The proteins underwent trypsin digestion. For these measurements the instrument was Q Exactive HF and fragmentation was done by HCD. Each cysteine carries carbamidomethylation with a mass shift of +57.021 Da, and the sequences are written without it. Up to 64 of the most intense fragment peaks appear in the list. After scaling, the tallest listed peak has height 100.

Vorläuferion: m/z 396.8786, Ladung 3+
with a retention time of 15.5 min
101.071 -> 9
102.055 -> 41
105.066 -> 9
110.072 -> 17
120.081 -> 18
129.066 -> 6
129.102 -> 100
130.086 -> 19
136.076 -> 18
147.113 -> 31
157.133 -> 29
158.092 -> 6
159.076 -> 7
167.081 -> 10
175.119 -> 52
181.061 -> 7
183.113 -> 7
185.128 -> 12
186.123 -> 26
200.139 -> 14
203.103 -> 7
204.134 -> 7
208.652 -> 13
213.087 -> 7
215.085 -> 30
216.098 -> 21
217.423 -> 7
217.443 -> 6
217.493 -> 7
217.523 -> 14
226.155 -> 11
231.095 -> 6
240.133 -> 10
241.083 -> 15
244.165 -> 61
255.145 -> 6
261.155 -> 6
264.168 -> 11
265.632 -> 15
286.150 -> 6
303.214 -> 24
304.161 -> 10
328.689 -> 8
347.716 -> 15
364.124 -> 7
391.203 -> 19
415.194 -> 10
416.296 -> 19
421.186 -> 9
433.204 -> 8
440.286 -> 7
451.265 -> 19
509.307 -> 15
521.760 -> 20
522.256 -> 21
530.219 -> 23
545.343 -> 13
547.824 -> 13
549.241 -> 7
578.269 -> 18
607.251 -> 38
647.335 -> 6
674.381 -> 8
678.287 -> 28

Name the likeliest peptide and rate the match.
  KQEEEEIKR [99%]

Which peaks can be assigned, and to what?
175.12: y1+
303.21: y2+
416.30: y3+
208.65: y3++
545.34: y4+
674.38: y5+
158.09: y1-NH3+
200.14: y3-NH3++
264.17: y4-H2O++
328.69: y5-H2O++
521.76: y8-H2O++
522.26: y8-NH3++
240.13: b2-NH3+
120.08: b2-H2O++
391.20: precursor-NH3+++
101.07: imm. Q
102.06: imm. E

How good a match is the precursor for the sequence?
The calculated m/z is 396.8788, so the error is -0.5 ppm.

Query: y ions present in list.
y1, y2, y3, y4 and y5.